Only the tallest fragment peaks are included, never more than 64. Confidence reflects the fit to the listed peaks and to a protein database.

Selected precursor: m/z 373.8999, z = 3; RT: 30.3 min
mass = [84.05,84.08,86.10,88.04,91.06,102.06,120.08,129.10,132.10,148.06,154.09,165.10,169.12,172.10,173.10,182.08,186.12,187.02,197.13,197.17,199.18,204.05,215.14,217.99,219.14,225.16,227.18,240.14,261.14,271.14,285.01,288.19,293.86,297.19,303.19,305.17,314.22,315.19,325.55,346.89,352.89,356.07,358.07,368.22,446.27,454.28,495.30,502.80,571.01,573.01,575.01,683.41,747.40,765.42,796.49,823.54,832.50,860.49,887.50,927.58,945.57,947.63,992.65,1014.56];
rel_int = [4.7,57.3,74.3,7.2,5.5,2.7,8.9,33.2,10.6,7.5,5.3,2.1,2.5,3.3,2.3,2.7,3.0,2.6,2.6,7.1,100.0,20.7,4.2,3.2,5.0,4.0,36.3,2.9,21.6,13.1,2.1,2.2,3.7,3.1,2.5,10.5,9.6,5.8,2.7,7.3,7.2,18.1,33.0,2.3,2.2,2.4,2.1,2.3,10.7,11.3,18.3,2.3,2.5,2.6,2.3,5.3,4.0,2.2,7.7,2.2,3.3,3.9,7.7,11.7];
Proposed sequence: no reliable match

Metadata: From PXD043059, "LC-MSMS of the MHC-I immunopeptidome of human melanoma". The sample was sourced from Homo sapiens. Sample details: extract: MHC class I immunoprecipitated peptides. Measurement was carried out with no protease digestion. MS instrument: orbitrap.